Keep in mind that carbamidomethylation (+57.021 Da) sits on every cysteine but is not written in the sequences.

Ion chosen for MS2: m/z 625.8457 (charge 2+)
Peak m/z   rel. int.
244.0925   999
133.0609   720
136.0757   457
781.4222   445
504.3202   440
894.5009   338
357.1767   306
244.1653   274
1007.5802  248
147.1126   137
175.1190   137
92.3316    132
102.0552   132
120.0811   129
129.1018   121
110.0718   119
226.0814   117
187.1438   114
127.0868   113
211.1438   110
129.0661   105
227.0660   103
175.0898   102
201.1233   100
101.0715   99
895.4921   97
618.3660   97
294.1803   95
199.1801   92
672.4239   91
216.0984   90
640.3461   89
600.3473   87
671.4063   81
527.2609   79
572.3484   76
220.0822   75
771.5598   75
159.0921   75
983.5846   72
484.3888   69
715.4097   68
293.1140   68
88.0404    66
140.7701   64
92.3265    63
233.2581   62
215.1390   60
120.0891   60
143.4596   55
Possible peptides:
1. DQLLYNPLFK | 99%
Modified residues: none
Formula: C60H91N13O16
Theoretical neutral mass: 1249.6707 Da
Bond coverage: 7 of 9
Precursor neutral mass: 1249.677 Da
Order not fixed by the main ion series: D1-Q2, P7-L8
Fragment assignments: 147.1126 y1, 294.1803 y2, 504.3202 y4, 618.3660 y5, 781.4222 y6, 894.5009 y7, 1007.5802 y8, 244.0925 b2, 357.1767 b3, 129.1018 y1-H2O, 226.0814 b2-H2O, 227.0660 b2-NH3, 88.0404 a1, 216.0984 a2, 211.1438 int(PL), 101.0715 Q immonium, 120.0811 F immonium, 136.0757 Y immonium

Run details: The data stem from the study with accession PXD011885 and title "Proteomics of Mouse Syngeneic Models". Sample origin: Mus musculus. Ten commonly used mouse syngeneic tumor models were characterised by proteomics, alongside genomics and transcriptomics, to compare them with human tumors for immuno-oncology model selection. Cells grown in vitro and tumors grown in immunocompetent strain-matched mice were split into membrane-enriched and soluble fractions. These runs are membrane fractions, one per model. Recorded for this sample: strain: 4T1; tumor type: breast cancer; extract: membrane-enriched fraction. The proteins underwent trypsin digestion. Measured on Q Exactive (HCD).